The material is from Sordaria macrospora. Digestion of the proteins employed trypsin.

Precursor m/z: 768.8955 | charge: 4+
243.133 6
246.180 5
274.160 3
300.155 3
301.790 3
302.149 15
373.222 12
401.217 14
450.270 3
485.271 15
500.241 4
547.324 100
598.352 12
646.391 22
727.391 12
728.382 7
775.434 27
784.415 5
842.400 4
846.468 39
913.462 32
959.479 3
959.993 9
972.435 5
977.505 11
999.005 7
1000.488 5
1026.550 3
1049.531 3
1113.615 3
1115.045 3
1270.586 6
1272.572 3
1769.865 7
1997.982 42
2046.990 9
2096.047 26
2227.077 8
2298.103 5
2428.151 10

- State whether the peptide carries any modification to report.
  No, none to report.

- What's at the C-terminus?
  Lysine, K.

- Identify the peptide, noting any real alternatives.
  KADAVLEGELEDNLDRIDVMAEVPGFVK
Reliability: 0.99
Close rivals: none in contention

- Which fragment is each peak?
  243.133 [internal LE], 246.180 [y2], 300.155 [internal LEG], 302.149 [internal VMA], 401.217 [internal VPGF], 450.270 [y4], 485.271 [b5], 500.241 [internal DRID], 547.324 [y5], 598.352 [b6], 646.391 [y6], 727.391 [b7], 775.434 [y7], 784.415 [b8], 846.468 [y8], 913.462 [b9], 959.479 [y17++], 977.505 [y9], 999.005 [b18++], 1026.550 [b10], 2046.990 [y18], 2096.047 [b19], 2227.077 [b20], 2298.103 [b21]

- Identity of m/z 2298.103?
  The ion observed at m/z 2298.103 is b21. It represents the first 21 residues (KADAVLEGELEDNLDRIDVMA), charge 1+.

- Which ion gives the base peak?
  m/z 547.324 is labelled y5, which refers to the last 5 residues (PGFVK), charge 1+.

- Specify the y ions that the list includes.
  y2, y4, y5, y6, y7, y8, y9, y17 and y18.